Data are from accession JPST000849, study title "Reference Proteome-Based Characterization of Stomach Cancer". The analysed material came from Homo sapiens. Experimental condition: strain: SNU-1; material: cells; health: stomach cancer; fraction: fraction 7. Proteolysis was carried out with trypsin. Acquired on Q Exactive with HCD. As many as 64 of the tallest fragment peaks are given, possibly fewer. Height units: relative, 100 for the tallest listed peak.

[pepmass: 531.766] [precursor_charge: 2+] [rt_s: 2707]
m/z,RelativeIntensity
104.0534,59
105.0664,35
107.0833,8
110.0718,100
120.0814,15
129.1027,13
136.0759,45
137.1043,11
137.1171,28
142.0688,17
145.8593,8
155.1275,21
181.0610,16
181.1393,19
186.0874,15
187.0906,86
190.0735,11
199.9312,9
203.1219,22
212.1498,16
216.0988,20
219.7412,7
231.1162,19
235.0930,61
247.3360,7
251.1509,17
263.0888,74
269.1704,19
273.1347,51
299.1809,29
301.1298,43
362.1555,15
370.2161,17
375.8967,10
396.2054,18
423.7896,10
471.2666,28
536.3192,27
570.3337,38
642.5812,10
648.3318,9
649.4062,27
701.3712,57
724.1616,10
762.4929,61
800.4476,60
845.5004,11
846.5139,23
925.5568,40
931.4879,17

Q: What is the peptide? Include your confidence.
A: MMVMVTASGK[Label:13C(6)15N(2)]
How sure: 99%

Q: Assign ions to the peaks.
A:
263.09: b2+
235.09: a2+
800.45: y8+
104.05: imm M
701.37: y7+
570.33: y6+
299.18: y3+
471.27: y5+
137.12: y1-H2O+
155.13: y1+
216.10: internal ASG
931.49: y9+
370.22: y4+
212.15: y2+
362.16: b3+

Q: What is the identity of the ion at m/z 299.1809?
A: The ion y3+ accounts for m/z 299.1809: the last 3 residues (SGK), charge 1+.